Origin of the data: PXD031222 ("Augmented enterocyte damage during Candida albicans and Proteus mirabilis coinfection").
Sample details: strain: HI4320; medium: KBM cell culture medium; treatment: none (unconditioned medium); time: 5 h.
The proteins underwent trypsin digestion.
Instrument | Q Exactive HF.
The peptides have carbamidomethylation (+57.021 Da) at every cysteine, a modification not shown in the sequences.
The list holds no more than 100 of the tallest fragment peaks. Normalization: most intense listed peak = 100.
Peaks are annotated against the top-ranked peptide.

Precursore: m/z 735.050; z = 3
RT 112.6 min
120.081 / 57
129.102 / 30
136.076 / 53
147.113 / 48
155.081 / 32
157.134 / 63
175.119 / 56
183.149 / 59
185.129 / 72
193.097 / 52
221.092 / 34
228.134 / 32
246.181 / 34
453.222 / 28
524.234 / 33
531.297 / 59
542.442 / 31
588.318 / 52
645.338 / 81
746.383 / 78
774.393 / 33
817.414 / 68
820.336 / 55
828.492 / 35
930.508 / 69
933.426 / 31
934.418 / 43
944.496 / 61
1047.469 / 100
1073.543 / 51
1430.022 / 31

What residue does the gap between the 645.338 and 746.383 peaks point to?
A difference of 101.045 is observed; it matches threonine (T), residue mass 101.048.

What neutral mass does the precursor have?
In daltons, 2202.128, from (m/z − 1.00728) × 3.

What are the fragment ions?
m/z 147.11: y1 +K
m/z 246.18: y2 +V
m/z 531.30: y5 +PGM
m/z 588.32: y6 +G
m/z 645.34: y7 +G
m/z 746.38: y8 +T
m/z 817.41: y9 +A
m/z 930.51: y10 +L
m/z 944.50: y18++
m/z 185.13: b2 +AL
m/z 453.22: b4 +MH
m/z 820.34: b7 +HDD
m/z 933.43: b8 +I
m/z 1047.47: b9 +N
m/z 524.23: b9++
m/z 129.10: y1-H2O
m/z 157.13: a2
m/z 155.08: internal GP
m/z 228.13: internal IN

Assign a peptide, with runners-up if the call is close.
* ALMHHDDINLILATGGPGMVK: 99%

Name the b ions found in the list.
b2, b4, b7, b8 and b9.